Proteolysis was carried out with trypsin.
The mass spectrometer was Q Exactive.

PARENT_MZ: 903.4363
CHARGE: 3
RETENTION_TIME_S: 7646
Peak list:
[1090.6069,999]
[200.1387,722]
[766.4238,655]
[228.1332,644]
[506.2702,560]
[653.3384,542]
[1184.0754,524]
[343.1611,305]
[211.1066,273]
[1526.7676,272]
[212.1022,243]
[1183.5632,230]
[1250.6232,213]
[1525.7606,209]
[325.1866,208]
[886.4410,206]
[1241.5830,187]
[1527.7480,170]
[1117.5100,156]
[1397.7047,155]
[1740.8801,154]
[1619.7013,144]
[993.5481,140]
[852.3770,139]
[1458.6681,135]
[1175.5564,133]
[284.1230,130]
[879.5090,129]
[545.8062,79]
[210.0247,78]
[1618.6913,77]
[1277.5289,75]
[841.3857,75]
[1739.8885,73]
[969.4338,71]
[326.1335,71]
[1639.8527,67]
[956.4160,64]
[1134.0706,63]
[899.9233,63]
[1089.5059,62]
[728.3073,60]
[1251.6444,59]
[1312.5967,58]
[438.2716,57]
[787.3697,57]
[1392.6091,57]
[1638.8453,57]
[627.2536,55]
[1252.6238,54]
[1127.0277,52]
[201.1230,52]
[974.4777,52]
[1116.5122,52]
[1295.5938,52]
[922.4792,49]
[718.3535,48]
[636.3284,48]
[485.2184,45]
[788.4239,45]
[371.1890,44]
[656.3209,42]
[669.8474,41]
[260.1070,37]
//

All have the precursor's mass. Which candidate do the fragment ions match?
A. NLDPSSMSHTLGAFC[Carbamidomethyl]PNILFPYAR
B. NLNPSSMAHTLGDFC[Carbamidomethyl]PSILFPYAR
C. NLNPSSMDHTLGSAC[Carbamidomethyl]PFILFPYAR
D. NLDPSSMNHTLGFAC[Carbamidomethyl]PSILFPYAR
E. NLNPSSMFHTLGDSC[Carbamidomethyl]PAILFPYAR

Result: A, NLDPSSMSHTLGAFC[Carbamidomethyl]PNILFPYAR. How many b and y ions match? 16 for A, 6 for B, 6 for C, 7 for D and 6 for E.

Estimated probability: 0.99
Fragment annotation: y9 = 1090.6069; a2 = 200.1387; y6 = 766.4238; b2 = 228.1332; y4 = 506.2702; y5 = 653.3384; b3 = 343.1611; b2-NH3 = 211.1066; y13 iso1 = 1526.7676; internal PN = 212.1022; y10 = 1250.6232; y13 = 1525.7606; internal PNI = 325.1866; y11 = 1397.7047; b15 iso1 = 1619.7013; y8 = 993.5481; b14 = 1458.6681; y7 = 879.5090; y9(2+) = 545.8062; b15 = 1618.6913; y15 = 1739.8885; b3-NH3 = 326.1335; y14 iso1 = 1639.8527; internal PNIL = 438.2716; y14 = 1638.8453; internal PSSMSH = 627.2536; internal C[Carbamidomethyl]PNI = 485.2184